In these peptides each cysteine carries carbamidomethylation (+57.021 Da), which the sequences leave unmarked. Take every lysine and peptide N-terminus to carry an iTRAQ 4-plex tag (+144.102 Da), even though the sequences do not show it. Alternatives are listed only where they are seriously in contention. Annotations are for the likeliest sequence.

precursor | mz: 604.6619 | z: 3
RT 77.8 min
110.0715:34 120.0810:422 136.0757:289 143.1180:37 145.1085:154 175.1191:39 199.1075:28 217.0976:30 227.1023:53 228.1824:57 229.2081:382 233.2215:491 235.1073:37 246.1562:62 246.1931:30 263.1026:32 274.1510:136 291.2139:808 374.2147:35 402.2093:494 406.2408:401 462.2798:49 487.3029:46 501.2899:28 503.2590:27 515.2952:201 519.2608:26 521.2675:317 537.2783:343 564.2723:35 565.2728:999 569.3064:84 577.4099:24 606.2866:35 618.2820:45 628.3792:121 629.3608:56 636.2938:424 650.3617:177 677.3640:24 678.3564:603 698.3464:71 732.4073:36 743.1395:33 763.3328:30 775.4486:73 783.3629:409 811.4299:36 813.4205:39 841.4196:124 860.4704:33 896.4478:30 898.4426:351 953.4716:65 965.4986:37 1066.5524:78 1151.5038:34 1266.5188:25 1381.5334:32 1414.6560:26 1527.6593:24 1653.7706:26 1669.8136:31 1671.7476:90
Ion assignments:
291.2139	y1 +K
406.2408	y2 +D
569.3064	y3 +Y
698.3464	y4 +E
811.4299	y5 +I
519.2608	y7 2+ +PE
274.1510	b1 +E
402.2093	b2 +Q
515.2952	b3 +I
628.3792	b4 +I
775.4486	b5 +F
246.1562	a1
374.2147	a2
487.3029	a3
120.0810	immonium F
136.0757	immonium Y
145.1085	whole tag
Potential peptides:
1. EQIIFPEIEYDK	0.99
Calculated monoisotopic mass: 1810.9597 Da
Intensity explained: 37%
Protein: Large ribosomal subunit protein uL5 (rplE, Q5F5T9)
Species: Neisseria gonorrhoeae
Order not shown by the fragments: P6-E7

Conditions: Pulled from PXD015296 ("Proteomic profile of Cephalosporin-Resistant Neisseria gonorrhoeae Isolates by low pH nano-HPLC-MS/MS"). The sample was prepared from Neisseria gonorrhoeae. Experimental condition: material: cells; medium: GC agar; time: 20 h growth; extract: whole-cell lysate, tryptic peptides; itraq channels: reference strain ATCC 49226 (114) and three cephalosporin-resistant clinical isolates (115, 116, 117). The peptides result from digestion with trypsin. Mass spectrometer used: Q Exactive.